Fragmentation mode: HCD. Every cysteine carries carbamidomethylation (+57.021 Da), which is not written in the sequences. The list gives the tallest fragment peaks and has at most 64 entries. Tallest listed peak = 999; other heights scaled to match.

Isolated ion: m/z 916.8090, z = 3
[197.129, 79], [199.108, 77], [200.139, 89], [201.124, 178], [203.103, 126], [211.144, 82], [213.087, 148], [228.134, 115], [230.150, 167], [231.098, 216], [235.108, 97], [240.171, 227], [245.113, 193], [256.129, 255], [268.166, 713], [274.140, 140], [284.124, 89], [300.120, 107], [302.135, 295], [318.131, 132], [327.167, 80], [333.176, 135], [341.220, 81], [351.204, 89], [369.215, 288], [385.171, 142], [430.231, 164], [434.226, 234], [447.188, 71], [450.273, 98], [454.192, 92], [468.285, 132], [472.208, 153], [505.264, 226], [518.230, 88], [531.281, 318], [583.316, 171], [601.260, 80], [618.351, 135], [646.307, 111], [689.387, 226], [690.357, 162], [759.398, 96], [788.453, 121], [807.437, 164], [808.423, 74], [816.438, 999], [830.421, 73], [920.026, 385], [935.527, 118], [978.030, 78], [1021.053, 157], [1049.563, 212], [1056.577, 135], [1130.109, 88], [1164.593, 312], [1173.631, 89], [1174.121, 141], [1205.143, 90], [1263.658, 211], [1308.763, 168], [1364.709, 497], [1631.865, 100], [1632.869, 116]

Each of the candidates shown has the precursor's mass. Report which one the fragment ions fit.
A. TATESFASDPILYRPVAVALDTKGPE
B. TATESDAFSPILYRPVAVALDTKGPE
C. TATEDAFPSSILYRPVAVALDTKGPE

Answer: A (TATESFASDPILYRPVAVALDTKGPE). Counting the matched b and y ions gives 13 for A, 11 for B and 9 for C.

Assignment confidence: secure, 99%
Fragment assignments: 245.11 = y2, 256.13 = b3-H2O, 268.17 = PVA internal, 274.14 = b3, 284.12 = y3-H2O, 300.12 = SDP internal, 302.14 = y3, 318.13 = TES internal, 341.22 = VAVA internal, 385.17 = b4-H2O, 430.23 = y4, 472.21 = b5-H2O, 531.28 = y5, 646.31 = y6, 759.40 = y7, 830.42 = y8, 920.03 = y17 2+, 1021.05 = y19 2+, 1056.58 = y20 2+, 1130.11 = y21 2+, 1173.63 = y22 2+